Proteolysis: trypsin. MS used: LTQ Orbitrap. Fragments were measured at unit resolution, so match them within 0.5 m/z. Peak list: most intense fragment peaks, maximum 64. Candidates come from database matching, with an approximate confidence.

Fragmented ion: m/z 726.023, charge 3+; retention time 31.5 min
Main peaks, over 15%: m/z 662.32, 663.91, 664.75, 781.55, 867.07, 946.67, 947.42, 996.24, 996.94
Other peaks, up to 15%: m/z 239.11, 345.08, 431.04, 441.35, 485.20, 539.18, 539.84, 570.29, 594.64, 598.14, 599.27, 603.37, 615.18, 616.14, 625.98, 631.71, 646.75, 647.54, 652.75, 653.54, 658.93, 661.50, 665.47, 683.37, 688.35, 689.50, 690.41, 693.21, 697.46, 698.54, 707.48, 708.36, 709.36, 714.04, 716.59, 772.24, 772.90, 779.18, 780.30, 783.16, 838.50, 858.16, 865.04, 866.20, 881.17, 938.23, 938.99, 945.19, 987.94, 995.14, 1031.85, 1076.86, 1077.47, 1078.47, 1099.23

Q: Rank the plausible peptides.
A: LAVC[+57.0215]GNPATSQPVTSSNHSSR[+6.0201]
How sure: near certain, 99%

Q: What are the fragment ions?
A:
780.30 → y7
1077.47 → y10 +PVT
539.18 → y10²⁺
646.75 → y12²⁺ +SQ
697.46 → y13²⁺ +T
781.55 → y15²⁺ +PA
838.50 → y16²⁺ +N
867.07 → y17²⁺ +G
631.71 → y18³⁺ +C[+57.0215]
996.24 → y19²⁺ +V
664.75 → y19³⁺
615.18 → b6
598.14 → b6-NH3
938.23 → y18-H2O²⁺ or y18-NH3²⁺
946.67 → y18²⁺ or b19-NH3²⁺
599.27 → b6-NH3 13C
616.14 → b6 13C
1078.47 → y10 13C

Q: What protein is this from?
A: E3 ubiquitin-protein ligase NEDD4 (Nedd4, P46935), residues 362 to 382.

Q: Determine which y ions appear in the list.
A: y7, y10, y12, y13, y15, y16, y17, y18 and y19.

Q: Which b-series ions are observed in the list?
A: b6.

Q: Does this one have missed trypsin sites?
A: No.